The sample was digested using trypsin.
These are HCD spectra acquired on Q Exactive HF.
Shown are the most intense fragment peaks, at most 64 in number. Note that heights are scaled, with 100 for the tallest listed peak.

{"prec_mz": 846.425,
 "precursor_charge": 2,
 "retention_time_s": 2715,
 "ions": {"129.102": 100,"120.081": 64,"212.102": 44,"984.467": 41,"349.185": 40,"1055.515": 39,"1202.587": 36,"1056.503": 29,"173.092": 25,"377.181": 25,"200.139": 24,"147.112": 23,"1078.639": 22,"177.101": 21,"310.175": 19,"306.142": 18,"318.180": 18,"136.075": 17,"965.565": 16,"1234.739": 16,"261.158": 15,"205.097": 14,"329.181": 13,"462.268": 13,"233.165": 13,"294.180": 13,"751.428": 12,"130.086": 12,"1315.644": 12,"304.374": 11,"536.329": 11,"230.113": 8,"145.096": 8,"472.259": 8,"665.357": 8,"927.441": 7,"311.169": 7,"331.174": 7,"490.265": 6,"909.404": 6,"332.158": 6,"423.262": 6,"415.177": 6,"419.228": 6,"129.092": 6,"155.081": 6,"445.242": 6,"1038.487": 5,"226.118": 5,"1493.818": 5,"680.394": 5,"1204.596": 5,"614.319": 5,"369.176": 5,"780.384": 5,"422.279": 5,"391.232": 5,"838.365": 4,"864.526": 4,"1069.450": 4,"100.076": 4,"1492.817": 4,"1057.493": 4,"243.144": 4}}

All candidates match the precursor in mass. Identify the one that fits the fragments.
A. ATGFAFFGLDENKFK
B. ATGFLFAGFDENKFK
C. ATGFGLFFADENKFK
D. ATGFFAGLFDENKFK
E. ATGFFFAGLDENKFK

Selected: B, ATGFLFAGFDENKFK. Matched b and y ions by option: 10 for A, 14 for B, 10 for C, 11 for D and 10 for E.

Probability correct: 0.99
Fragment assignments:
- immonium F, 120.08
- y1-H2O, 129.10
- y1-NH3, 130.09
- a2, 145.10
- y1, 147.11
- b2-H2O, 155.08
- b2, 173.09
- internal GF-CO, 177.10
- internal GF, 205.10
- b3-H2O, 212.10
- b3, 230.11
- internal FL-CO, 233.17
- internal NK, 243.14
- internal FL, 261.16
- y2, 294.18
- internal TGF, 306.14
- internal GFL, 318.18
- a4, 349.19
- b4, 377.18
- internal TGFL, 419.23
- y3, 422.28
- a5, 462.27
- b5-H2O, 472.26
- b5, 490.27
- y5, 665.36
- y6, 780.38
- y7, 927.44
- y8, 984.47
- y9-NH3, 1038.49
- y9, 1055.52
- y10, 1202.59
- y11, 1315.64